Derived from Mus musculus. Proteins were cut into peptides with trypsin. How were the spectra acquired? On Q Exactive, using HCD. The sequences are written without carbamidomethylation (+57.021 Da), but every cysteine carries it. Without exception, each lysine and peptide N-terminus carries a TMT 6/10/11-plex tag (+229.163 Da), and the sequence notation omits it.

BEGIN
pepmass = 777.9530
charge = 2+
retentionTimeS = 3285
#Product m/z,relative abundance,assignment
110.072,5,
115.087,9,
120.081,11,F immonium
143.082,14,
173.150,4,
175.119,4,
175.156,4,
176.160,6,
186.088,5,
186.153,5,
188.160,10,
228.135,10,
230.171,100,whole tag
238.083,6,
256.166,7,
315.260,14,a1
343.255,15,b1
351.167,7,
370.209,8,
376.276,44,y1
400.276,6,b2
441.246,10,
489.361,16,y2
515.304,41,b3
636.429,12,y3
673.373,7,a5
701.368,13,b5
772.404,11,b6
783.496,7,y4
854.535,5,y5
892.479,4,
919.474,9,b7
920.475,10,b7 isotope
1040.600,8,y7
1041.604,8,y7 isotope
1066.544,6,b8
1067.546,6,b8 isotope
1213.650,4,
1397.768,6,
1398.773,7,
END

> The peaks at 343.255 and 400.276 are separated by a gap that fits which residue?
The distance between the peaks is 57.021, which fits the residue mass of glycine (G), 57.021.

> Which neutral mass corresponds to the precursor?
The neutral mass is 1553.891 Da, from (m/z − 1.00728) × 2.

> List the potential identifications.
  LGDGEAFFLK	99%

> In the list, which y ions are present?
y1, y2, y3, y4, y5 and y7.